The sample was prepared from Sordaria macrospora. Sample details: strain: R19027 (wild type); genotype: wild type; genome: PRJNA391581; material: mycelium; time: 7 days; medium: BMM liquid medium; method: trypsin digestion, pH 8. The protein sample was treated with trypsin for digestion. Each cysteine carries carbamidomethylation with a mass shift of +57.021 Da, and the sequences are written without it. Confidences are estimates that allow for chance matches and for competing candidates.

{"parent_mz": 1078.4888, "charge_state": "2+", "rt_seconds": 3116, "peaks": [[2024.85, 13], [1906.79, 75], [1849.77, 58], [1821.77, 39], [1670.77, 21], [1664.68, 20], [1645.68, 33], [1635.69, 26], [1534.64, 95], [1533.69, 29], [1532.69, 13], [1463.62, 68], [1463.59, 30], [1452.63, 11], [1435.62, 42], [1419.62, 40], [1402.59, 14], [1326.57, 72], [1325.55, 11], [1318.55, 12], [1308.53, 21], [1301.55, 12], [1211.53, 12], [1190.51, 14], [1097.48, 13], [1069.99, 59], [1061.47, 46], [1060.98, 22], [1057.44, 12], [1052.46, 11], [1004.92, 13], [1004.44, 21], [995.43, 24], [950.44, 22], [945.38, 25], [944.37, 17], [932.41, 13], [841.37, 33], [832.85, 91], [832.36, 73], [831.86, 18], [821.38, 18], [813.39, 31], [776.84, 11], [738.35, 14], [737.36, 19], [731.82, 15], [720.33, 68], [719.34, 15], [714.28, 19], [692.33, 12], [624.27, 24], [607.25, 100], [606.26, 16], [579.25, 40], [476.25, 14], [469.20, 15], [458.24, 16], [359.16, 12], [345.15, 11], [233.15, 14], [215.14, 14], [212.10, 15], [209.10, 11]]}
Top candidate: QTEQHLTEFNDHAEWGTL
Assignment confidence: fairly high
Other contenders: none found
PTMs: none
Chemical formula: C94H134N26O33
Theoretical neutral mass: 2154.9607 Da
Error: +1.1 ppm
Share of listed intensity explained: 64%
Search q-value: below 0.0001
Source protein: Glutaminase A (SMACR_02525, A0A8S8ZQD4)
Organism: Sordaria macrospora
Neutral mass: 2154.963 Da
Specificity: one end was not made by the enzyme
Residues the ladder does not order: Q1-E3, Q4-H5, E8-D11, H12-E14, W15-G16
Peak assignments: y2 = 233.15 | y4 = 476.25 | y7 = 813.39 | y11 = 1318.55 | y12 = 1419.62 | y13 = 1532.69 | b3 = 359.16 | b5 = 624.27 | b6 = 737.36 | b17 = 2024.85 | y2-H2O = 215.14 | y4-H2O = 458.24 | y11-NH3 = 1301.55 | y12-NH3 = 1402.59 | b2-H2O = 212.10 | b4-H2O = 469.20 | b5-H2O = 606.26 | b5-NH3 = 607.25 | b6-H2O = 719.34 | b6-NH3 = 720.33 | b7-NH3 = 821.38 | b8-NH3 = 950.44 | b9-NH3 = 1097.48 | b10-NH3 = 1211.53 | b11-H2O = 1325.55 | b11-NH3 = 1326.57 | b12-NH3 = 1463.62 | b12-H2O++ = 731.82 | b13-H2O = 1533.69 | b13-NH3 = 1534.64 | b14-H2O++ = 831.86 | b14-NH3++ = 832.36 | b15-NH3 = 1849.77 | b16-NH3 = 1906.79 | b17-NH3++ = 1004.44 | parent-NH3++ = 1069.99 | internal HA = 209.10 | internal WGT = 345.15